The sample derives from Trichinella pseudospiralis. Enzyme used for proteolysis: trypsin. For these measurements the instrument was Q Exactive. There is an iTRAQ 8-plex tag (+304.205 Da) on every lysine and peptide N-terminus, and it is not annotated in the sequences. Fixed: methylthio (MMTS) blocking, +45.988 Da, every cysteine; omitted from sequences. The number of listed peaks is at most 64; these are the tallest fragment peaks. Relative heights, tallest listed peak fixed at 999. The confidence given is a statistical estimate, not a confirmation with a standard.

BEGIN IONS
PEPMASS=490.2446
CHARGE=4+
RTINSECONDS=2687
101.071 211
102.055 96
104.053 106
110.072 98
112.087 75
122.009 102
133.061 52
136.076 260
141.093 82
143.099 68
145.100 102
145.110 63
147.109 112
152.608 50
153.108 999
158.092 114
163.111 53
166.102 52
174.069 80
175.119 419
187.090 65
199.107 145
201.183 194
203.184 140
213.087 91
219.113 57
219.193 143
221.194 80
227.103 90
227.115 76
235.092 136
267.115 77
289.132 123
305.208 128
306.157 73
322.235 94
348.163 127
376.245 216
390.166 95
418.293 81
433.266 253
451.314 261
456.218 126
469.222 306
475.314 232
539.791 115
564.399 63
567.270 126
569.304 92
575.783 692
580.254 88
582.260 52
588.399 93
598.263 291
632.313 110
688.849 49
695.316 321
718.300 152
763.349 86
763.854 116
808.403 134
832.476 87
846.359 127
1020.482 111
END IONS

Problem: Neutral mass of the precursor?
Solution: Neutral mass: 1956.949 Da; formula: (m/z − 1.00728) × 4.

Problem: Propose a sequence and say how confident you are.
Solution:
  QCLSRPDIPEYMR 0.99

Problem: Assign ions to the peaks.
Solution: 575.783 -> b7++, 175.119 -> y1+, 695.316 -> y5+, 469.222 -> y3+, 598.263 -> y4+, 136.076 -> imm Y, 433.266 -> b1+, 101.071 -> imm Q, 199.107 -> int PE-CO, 808.403 -> y6+, 348.163 -> y5++, 456.218 -> int SRPD, 567.270 -> b7-NH3++, 289.132 -> y2-NH3+, 763.854 -> y12++ isotope, 158.092 -> y1-NH3+, 1020.482 -> y8+, 632.313 -> y10++, 104.053 -> imm M, 102.055 -> imm E, 390.166 -> int PEY, 213.087 -> int PD, 227.103 -> int PE, 580.254 -> y4-H2O+, 763.349 -> y12++, 112.087 -> imm R-NH3, 306.157 -> y2+, 582.260 -> b2+, 688.849 -> y11++